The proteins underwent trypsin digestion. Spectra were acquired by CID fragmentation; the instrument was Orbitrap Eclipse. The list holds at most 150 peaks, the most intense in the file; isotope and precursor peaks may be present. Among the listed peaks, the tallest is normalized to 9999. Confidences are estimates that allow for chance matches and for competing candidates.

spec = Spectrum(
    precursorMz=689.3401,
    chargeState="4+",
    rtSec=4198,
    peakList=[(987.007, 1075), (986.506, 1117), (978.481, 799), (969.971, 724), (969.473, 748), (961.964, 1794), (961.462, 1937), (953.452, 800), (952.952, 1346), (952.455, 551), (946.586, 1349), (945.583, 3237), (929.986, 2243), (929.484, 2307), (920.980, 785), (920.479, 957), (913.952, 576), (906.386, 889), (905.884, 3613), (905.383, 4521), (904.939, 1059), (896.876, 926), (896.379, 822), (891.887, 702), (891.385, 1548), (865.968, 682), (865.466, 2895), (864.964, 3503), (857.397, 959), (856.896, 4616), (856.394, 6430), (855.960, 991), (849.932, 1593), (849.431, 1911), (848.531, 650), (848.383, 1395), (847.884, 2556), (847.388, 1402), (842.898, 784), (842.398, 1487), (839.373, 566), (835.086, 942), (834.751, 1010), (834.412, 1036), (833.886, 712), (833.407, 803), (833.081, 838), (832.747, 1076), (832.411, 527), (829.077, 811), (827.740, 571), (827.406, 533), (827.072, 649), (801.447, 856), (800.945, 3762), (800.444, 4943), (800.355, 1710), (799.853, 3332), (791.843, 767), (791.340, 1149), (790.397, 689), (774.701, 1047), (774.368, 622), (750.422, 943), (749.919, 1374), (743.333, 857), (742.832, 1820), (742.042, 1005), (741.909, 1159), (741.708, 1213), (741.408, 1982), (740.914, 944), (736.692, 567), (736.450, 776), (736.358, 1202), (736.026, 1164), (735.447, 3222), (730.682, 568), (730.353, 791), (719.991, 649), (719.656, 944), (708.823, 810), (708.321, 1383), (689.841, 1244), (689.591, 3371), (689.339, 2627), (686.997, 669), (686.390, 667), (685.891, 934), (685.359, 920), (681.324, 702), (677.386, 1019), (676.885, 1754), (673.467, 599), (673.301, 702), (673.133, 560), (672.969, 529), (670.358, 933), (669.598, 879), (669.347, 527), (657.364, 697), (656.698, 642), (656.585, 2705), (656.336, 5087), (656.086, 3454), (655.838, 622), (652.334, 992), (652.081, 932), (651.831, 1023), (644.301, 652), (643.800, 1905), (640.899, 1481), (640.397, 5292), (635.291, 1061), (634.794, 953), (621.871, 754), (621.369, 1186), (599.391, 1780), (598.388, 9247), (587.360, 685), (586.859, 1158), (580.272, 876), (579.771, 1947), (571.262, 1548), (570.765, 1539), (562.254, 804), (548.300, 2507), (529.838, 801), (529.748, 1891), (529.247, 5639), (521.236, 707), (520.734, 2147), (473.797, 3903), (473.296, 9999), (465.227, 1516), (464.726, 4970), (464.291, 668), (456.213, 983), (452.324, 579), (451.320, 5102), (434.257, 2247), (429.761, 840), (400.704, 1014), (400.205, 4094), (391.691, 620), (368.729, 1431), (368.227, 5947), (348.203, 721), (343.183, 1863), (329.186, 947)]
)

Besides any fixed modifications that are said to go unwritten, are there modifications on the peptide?
Yes, it carries a TMTpro tag on the N-terminus, phosphorylation on S10 and a TMTpro tag on K17.

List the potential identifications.
(+304.21)-ENHNEETQES(+79.97)NIPIHFK(+304.21)
Reliability: 0.99

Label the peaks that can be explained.
343.183 b(3)^2, 348.203 internal PIH, 368.227 y(3)^2, 368.729 y(3)^2 iso1, 391.691 b(4)-17^2, 400.205 b(4)^2, 400.704 b(4)^2 iso1, 434.257 b(1), 451.320 y(1), 452.324 y(1) iso1, 456.213 b(5)-17^2, 464.726 b(5)^2, 465.227 b(5)^2 iso1, 473.296 y(5)^2, 473.797 y(5)^2 iso1, 520.734 b(6)-17^2, 521.236 b(6)-17^2 iso1, 529.247 b(6)^2, 529.748 b(6)^2 iso1, 529.838 y(6)^2, 548.300 b(2), 570.765 b(7)-18^2, 571.262 b(7)-17^2, 579.771 b(7)^2, 580.272 b(7)^2 iso1, 586.859 y(7)^2, 587.360 y(7)^2 iso1, 598.388 y(2), 599.391 y(2) iso1, 621.369 y(8)-98^2, 621.871 y(8)-98^2 iso1, 634.794 b(8)-18^2, 635.291 b(8)-17^2, 643.800 b(8)^2, 644.301 b(8)^2 iso1, 657.364 a(3), 670.358 y(8)^2, 685.359 b(3), 685.891 y(9)-98^2, 686.390 y(9)-98^2 iso1, 689.339 p^4, 689.591 p^4 iso1, 689.841 p^4 iso2, 708.321 b(9)^2, 708.823 b(9)^2 iso1, 719.656 b(15)^3, 719.991 b(15)^3 iso1, 735.447 y(3), 736.450 y(3) iso1, 742.832 b(10)-98^2, 743.333 b(10)-98^2 iso1, 749.919 y(10)-98^2, 750.422 y(10)-98^2 iso1, 774.368 y(16)^3, 774.701 y(16)^3 iso1, 790.397 y(10)-17^2, 799.853 b(11)-98^2, 800.355 b(11)-98^2 iso1, 800.444 y(11)-98^2, 800.945 y(11)-98^2 iso1, 801.447 y(11)-98^2 iso2, 848.531 y(4), 849.431 y(11)^2, 849.932 y(11)^2 iso1, 856.394 b(12)-98^2, 856.896 b(12)-98^2 iso1, 857.397 b(12)-98^2 iso2, 864.964 y(12)-98^2, 865.466 y(12)-98^2 iso1, 865.968 y(12)-98^2 iso2, 896.379 b(12)-18^2, 896.876 b(12)-18^2 iso1, 905.383 b(12)^2, 905.884 b(12)^2 iso1, 906.386 b(12)^2 iso2, 913.952 y(12)^2, 929.484 y(13)-98^2, 929.986 y(13)-98^2 iso1, 945.583 y(5), 946.586 y(5) iso1, 961.462 b(14)-98^2, 961.964 b(14)-98^2 iso1, 969.473 y(13)-18^2, 969.971 y(13)-18^2 iso1, 978.481 y(13)^2, 986.506 y(14)-98^2, 987.007 y(14)-98^2 iso1

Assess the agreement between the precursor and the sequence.
Calc. m/z 689.3400, error +0.2 ppm.

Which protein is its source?
Uncharacterized protein (PF3D7_0531100, Q8I3F7), residues 712 to 728.

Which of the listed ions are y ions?
y1, y2, y3, y4, y5, y6, y7, y8, y11, y12, y13 and y16.